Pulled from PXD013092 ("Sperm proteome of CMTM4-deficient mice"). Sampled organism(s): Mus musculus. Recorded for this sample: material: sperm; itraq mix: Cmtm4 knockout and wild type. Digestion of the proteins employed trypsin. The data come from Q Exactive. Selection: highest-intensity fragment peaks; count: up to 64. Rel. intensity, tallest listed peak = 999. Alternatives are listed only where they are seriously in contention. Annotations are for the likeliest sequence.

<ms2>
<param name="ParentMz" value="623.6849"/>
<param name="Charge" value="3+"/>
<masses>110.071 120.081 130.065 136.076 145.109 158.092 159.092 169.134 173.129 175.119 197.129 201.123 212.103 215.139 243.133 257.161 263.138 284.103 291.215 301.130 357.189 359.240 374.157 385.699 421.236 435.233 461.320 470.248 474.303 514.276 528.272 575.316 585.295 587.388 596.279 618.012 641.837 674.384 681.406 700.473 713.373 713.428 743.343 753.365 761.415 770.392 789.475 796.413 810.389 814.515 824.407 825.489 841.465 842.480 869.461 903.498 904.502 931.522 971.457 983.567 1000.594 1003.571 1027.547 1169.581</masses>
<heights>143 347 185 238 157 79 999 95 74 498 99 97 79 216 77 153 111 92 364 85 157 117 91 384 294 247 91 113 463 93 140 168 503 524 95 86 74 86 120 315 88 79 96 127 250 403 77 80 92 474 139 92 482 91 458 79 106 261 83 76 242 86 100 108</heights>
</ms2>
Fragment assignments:
| m/z | ion |
|---|---|
| 145.109 | tag ion |
| 158.092 | y1-NH3 |
| 159.092 | imm. W |
| 173.129 | internal LS-CO |
| 175.119 | y1 |
| 201.123 | internal LS |
| 257.161 | y2-NH3 |
| 301.130 | internal WN |
| 357.189 | b5^2+ |
| 385.699 | b6^2+ |
| 435.233 | b7^2+ |
| 470.248 | b3-NH3 |
| 474.303 | y4 |
| 528.272 | b8^2+ |
| 585.295 | b9^2+ |
| 587.388 | y5 |
| 618.012 | precursor-NH3^3+ |
| 641.837 | b10^2+ |
| 700.473 | y6 |
| 713.373 | b5 |
| 753.365 | b6-NH3 |
| 770.392 | b6 |
| 814.515 | y7 |
| 841.465 | a7 |
| 869.461 | b7 |
| 983.567 | y8-NH3 |
| 1000.594 | y8 |
| 1169.581 | b9 |
Rank 1: (itraq4)-GREPEGVWNLLSIVR
Confidence in the match: 99%
PTMs: an iTRAQ 4-plex tag on the N-terminus | Elemental formula: C81[13C]3H137N24[15N]O23 | Calculated mass: 1868.0390 Da | Precursor error: -3.3 ppm | Explained intensity: 61% | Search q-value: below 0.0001 | Protein match: Zinc finger SWIM domain-containing protein 8 (Zswim8, Q3UHH1) | Taxon: Mus musculus | Observed mass: 1868.033 Da | Residues whose order the peaks leave open: G1-E5, S12-V14